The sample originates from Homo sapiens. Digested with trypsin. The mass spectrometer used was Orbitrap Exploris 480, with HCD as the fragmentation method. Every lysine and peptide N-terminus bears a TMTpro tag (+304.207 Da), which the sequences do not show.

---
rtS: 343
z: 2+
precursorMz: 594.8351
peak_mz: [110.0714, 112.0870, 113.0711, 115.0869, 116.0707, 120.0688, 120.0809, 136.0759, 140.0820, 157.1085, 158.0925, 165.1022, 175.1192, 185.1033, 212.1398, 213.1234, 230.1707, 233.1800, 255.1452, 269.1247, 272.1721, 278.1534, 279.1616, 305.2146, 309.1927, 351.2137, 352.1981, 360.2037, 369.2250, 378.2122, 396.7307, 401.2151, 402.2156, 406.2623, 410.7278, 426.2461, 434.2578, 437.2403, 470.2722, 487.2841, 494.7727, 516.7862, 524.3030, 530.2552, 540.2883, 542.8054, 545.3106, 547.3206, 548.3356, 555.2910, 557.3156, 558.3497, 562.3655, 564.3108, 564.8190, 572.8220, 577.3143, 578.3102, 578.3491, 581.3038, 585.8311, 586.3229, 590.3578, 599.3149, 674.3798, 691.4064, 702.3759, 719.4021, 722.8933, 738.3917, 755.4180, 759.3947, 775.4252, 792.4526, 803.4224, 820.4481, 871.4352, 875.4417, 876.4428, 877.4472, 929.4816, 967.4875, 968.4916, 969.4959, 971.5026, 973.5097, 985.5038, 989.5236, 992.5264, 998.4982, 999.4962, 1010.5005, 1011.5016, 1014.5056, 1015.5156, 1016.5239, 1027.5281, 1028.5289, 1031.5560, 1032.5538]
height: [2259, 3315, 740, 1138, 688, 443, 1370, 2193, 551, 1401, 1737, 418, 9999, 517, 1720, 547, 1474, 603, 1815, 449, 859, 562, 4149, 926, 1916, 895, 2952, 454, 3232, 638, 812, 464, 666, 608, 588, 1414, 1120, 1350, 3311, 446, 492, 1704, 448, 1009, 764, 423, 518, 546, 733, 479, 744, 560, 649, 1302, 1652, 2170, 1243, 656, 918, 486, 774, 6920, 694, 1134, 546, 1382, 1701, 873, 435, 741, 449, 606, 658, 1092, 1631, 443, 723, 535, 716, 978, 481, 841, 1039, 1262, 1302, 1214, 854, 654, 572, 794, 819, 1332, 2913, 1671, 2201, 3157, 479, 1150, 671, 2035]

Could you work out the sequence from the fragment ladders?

The precursor sits at m/z 594.8351 with charge 2+, so the neutral mass is 1187.656 Da.

y ladder from the C-terminus, baseline water + proton = 19.018:
y1 175.1192: +156.1014 = R
y2 272.1721: +97.0529 = P
y3 369.2250: +97.0529 = P
y4 470.2722: +101.0472 = T
y5 599.3149: +129.0427 = E
y6 755.4180: +156.1031 = R
Going from the last y ion to the whole peptide (MH+): 433.24 = E with the terminal +304.21

Starting from a proton (1.007), the b series reads from the N-terminus:
b1 434.2578: +433.2505 = E with the terminal +304.21
b2 590.3578: +156.1000 = R
b3 719.4021: +129.0443 = E
b4 820.4481: +101.0460 = T
Last b ion to MH+ minus water: 350.20 = an unread stretch

The spectrum matches ERETPPR, whose calculated mass is 1187.658 Da.

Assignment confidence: 0.99
Peaks accounted for:
y1: 175.1192
y2: 272.1721
y3: 369.2250
y4: 470.2722
y5: 599.3149
y6: 755.4180
y6^2: 378.2122
b1: 434.2578
b2: 590.3578
b3: 719.4021
b4: 820.4481
b4^2: 410.7278
y1-H2O: 157.1085
y1-NH3: 158.0925
y2-NH3: 255.1452
y3-H2O: 351.2137
y3-NH3: 352.1981
y5-H2O: 581.3038
y6-NH3: 738.3917
b3-NH3: 702.3759
b4-NH3: 803.4224
b4-NH3^2: 402.2156
a1: 406.2623
a2: 562.3655
a3: 691.4064
a4: 792.4526
precursor-H2O^2: 585.8311
precursor-NH3^2: 586.3229
immonium R-NH3: 112.0870
intact tag: 305.2146